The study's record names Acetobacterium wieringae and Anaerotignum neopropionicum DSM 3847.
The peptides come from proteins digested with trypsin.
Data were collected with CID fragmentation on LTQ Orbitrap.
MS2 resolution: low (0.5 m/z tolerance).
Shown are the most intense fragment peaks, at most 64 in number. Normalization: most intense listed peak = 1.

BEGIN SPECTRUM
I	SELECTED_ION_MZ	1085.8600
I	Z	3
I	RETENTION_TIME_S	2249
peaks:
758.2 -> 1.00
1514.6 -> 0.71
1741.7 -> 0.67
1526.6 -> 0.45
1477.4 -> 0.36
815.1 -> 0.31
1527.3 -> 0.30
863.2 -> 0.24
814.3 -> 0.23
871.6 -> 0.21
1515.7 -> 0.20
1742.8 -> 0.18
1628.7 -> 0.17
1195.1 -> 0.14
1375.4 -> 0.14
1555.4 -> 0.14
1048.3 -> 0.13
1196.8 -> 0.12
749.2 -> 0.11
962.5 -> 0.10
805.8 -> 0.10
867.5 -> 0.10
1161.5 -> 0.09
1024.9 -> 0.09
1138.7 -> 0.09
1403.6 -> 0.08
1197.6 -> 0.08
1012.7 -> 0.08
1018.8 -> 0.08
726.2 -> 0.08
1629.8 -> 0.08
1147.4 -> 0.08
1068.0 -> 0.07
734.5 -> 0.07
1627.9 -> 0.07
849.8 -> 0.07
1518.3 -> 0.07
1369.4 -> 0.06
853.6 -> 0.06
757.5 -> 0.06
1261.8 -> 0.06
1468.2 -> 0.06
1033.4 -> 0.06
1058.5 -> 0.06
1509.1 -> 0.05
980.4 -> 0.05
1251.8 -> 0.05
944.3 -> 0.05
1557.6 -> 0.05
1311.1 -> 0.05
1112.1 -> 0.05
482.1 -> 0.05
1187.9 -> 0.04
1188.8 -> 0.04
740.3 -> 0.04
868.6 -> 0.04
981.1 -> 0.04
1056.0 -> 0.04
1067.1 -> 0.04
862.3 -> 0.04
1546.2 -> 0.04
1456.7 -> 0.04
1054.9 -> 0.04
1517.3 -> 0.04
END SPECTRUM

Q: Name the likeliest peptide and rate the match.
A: THTDIDAIIC[Carbamidomethyl]NDSTALPGQAQAVENLGM[Oxidation]VGK
Est. probability: 0.99
Lower-ranked matches: none in contention

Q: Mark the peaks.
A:
m/z 734.5: y7
m/z 749.2: y15-H2O 2+ or y15-NH3 2+
m/z 758.2: y15 2+
m/z 814.3: y16 2+
m/z 849.8: y17 2+
m/z 862.3: b16-H2O 2+
m/z 863.2: y8
m/z 867.5: b8
m/z 868.6: b8 13C
m/z 871.6: b16 2+
m/z 962.5: y9
m/z 980.4: b9
m/z 1012.7: b19 2+
m/z 1033.4: y10
m/z 1048.3: b20 2+
m/z 1058.5: y21 2+
m/z 1112.1: b21 2+
m/z 1138.7: y22 2+ or b22-H2O 2+
m/z 1147.4: b22 2+
m/z 1161.5: y11
m/z 1195.1: y23 2+
m/z 1196.8: b23 2+
m/z 1251.8: y24 2+
m/z 1261.8: b24 2+
m/z 1369.4: b12
m/z 1375.4: b26 2+
m/z 1403.6: b27 2+
m/z 1456.7: b13
m/z 1468.2: b28-H2O 2+
m/z 1477.4: b28 2+
m/z 1509.1: y29 2+
m/z 1514.6: y15
m/z 1515.7: y15 13C
m/z 1526.6: b29 2+
m/z 1546.2: b30-H2O 2+
m/z 1555.4: b30 2+
m/z 1557.6: b14
m/z 1627.9: y16
m/z 1628.7: b15
m/z 1629.8: b15 13C
m/z 1741.7: b16
m/z 1742.8: b16 13C

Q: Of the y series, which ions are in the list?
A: y7, y8, y9, y10, y11, y15, y16, y17, y21, y23, y24 and y29.

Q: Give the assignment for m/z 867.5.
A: The ion b8 gives the peak at m/z 867.5; it corresponds to the first 8 residues (THTDIDAI), charge 1+.

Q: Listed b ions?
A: b8, b9, b12, b13, b14, b15, b16, b19, b20, b21, b22, b23, b24, b26, b27, b28, b29 and b30.

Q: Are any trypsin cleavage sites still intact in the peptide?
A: No missed sites.